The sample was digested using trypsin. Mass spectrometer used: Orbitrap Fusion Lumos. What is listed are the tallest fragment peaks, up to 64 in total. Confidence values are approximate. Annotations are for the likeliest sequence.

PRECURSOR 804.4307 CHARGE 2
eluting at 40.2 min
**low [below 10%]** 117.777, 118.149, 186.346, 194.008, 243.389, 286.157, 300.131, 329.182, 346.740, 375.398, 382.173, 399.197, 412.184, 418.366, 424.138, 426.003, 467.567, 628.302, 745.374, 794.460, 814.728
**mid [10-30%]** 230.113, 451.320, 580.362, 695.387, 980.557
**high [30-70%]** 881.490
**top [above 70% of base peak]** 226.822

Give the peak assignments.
[(230.113, "b2"), (300.131, "internal NNA"), (329.182, "b3"), (399.197, "internal VNNA"), (451.320, "y1"), (580.362, "y2"), (628.302, "b6"), (695.387, "y3"), (794.460, "y4"), (881.490, "y5"), (980.557, "y6")]

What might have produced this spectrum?
TQVNNAVSVDEK(tmtpro)
Confidence in the match: 99%